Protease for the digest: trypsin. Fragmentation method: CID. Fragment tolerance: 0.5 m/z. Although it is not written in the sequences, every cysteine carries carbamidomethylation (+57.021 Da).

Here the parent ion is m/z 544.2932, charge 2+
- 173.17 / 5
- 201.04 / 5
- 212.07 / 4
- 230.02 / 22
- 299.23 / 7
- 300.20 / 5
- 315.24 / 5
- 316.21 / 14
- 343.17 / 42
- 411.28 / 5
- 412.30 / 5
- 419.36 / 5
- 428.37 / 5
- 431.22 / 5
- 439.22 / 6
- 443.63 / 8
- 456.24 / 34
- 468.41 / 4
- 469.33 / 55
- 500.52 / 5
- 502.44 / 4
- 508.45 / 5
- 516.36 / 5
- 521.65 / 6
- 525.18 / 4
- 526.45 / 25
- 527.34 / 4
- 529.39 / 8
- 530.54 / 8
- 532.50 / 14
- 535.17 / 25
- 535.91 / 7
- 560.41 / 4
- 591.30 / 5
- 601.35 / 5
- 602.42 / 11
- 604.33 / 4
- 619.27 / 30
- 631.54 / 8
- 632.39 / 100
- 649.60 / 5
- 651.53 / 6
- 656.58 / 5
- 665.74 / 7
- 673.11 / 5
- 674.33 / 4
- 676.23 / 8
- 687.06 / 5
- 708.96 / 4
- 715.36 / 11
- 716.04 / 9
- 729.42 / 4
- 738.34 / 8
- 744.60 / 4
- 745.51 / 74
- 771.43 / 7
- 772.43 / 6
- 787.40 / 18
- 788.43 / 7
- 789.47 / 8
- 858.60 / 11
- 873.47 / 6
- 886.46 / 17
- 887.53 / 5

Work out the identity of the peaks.
212.07 b2-H2O, 230.02 b2, 299.23 y2, 315.24 a3, 343.17 b3, 412.30 y3, 439.22 b4-NH3, 456.24 b4, 469.33 y4, 535.17 p-H2O^2, 591.30 a5, 601.35 b5-H2O, 619.27 b5, 632.39 y5, 676.23 b6, 745.51 y6, 771.43 b7-H2O, 789.47 b7, 858.60 y7, 886.46 b8-NH3, 887.53 b8-NH3 isotope

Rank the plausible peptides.
DNILYGINR[Label:13C(6)15N(4)] - very high

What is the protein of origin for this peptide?
ABC transporter ATP-binding protein (NWMN_0613, A0A0H3KEV4), residues 427 to 435.

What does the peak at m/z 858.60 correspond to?
The peak at m/z 858.60 is assigned to y7, which represents the last 7 residues (ILYGINR), charge 1+.

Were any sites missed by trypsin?
No missed sites.

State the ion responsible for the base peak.
m/z 632.39 represents y5, namely the last 5 residues (YGINR), charge 1+.